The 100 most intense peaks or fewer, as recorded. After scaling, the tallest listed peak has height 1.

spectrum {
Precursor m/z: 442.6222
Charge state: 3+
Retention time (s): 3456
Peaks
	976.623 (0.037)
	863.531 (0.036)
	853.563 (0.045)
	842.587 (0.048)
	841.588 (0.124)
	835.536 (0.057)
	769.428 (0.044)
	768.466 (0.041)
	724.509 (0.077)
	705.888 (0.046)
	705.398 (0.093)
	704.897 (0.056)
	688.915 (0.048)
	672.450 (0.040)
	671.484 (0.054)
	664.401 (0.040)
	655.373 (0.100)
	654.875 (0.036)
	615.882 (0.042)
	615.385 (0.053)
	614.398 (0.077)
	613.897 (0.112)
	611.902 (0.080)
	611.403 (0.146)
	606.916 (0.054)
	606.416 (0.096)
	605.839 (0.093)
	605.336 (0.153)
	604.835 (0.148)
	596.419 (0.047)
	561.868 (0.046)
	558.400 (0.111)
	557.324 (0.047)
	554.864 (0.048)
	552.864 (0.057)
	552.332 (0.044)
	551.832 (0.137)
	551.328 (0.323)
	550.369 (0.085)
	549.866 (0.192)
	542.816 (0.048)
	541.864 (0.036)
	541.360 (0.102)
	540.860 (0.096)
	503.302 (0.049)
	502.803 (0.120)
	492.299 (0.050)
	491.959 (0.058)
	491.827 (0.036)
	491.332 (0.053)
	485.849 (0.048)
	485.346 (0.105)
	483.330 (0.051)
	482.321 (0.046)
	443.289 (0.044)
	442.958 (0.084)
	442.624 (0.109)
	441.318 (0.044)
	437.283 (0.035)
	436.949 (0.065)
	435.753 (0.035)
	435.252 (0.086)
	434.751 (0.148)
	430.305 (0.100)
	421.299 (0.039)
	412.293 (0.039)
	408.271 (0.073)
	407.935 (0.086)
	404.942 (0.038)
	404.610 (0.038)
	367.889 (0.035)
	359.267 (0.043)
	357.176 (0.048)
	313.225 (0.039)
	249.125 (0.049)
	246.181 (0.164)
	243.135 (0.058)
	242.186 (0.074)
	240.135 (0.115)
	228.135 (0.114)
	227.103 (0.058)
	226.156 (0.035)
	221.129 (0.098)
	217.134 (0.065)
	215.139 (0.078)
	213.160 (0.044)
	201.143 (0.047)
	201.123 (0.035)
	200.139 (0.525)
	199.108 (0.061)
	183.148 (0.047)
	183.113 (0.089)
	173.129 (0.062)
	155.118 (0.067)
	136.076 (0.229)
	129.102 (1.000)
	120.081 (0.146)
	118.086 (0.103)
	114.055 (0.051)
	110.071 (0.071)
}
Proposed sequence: NLEKGLLKALKV
Assignment confidence: 99%
Calculated monoisotopic mass: 1324.8442 Da; Explained intensity: 34%; Cleavages seen: 10 of 11; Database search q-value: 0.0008; Organism: Homo sapiens; Precursor neutral mass: 1324.845 Da
Interpreted peaks:
118.086	y1
246.181	y2
359.267	y3
430.305	y4
558.400	y5
671.484	y6
841.588	y8
421.299	y8²⁺
485.346	y9²⁺
549.866	y10²⁺
606.416	y11²⁺
404.610	y11³⁺
228.135	b2
357.176	b3
655.373	b6
768.466	b7
412.293	y4-H2O
540.860	y10-H2O²⁺
541.360	y10-NH3²⁺
200.139	a2
436.949	p-NH3³⁺
442.624	p³⁺
313.225	internal LKA
441.318	internal KALK
201.143	a2 isotope
404.942	y11³⁺ isotope
437.283	p-NH3³⁺ isotope
442.958	p³⁺ isotope
443.289	p³⁺ 2nd isotope
485.849	y9²⁺ isotope
541.864	y10-NH3²⁺ isotope
550.369	y10²⁺ isotope
606.916	y11²⁺ isotope
842.587	y8 isotope

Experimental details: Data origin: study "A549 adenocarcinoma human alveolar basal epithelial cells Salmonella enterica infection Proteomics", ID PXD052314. The study's record names Escherichia coli and Homo sapiens. Sample conditions: strain: A549; material: cells. The analysis was done without digesting the sample with a protease. The instrument in this experiment was Orbitrap Exploris 480; ions were fragmented by HCD.